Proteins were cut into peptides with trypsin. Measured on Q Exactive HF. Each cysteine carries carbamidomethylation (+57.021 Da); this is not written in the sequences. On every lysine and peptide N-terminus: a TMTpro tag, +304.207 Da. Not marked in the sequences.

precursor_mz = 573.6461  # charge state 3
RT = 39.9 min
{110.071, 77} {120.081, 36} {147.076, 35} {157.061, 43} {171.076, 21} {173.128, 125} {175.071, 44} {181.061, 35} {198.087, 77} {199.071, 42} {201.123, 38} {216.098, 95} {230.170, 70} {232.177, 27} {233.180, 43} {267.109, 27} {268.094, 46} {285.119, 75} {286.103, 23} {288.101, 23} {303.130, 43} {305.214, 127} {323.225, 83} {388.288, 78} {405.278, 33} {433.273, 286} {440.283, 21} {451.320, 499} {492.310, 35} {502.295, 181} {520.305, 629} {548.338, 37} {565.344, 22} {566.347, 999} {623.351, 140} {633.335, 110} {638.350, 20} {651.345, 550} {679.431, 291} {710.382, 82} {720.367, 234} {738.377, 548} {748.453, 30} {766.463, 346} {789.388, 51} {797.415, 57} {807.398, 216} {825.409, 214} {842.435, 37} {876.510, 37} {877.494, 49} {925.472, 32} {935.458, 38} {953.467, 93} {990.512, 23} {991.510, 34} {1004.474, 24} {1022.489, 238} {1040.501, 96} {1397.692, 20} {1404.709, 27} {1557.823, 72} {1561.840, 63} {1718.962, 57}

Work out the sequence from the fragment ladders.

Precursor m/z = 573.6461, charge = 3+, neutral mass = 1717.916 Da.

In the y series, reading runs from the C-terminus and begins at water plus a proton (19.018):
y1 451.320: +432.302 = K(+304.21)
y2 566.347: +115.027 = D
y3 679.431: +113.084 = L/I
y4 766.463: +87.032 = S
What remains between the final y ion and the whole peptide (MH+)? 952.46 = a gap, left open

The b series is read from the N-terminus and starts from a proton (1.007):
b1 433.273: +432.266 = Q with the terminal +304.21
b2 520.305: +87.032 = S
b3 651.345: +131.040 = M
b4 738.377: +87.032 = S
b5 825.409: +87.032 = S
b6 953.467: +128.058 = Q
b7 1040.501: +87.034 = S
From the last b ion up to MH+ less water: 660.41 = a gap, left open

The match is QSMSSQSLDK (calculated mass 1717.917 Da). The masses do not tell L from I, so that choice is not read from the ladders.

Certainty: 99%
Peak assignments: 147.076 internal SS-CO, 157.061 internal SS-H2O, 173.128 internal SL-CO, 175.071 internal SS, 198.087 internal SQ-H2O, 201.123 internal SL, 216.098 internal SQ, 285.119 internal SSQ-H2O, 303.130 internal SSQ, 305.214 whole tag, 405.278 a1, 433.273 b1, 451.320 y1, 492.310 a2, 502.295 b2-H2O, 520.305 b2, 548.338 y2-H2O, 566.347 y2, 623.351 a3, 633.335 b3-H2O, 651.345 b3, 679.431 y3, 710.382 a4, 720.367 b4-H2O, 738.377 b4, 748.453 y4-H2O, 766.463 y4, 797.415 a5, 807.398 b5-H2O, 825.409 b5, 876.510 y5-H2O, 877.494 y5-NH3, 925.472 a6, 935.458 b6-H2O, 953.467 b6, 1022.489 b7-H2O, 1040.501 b7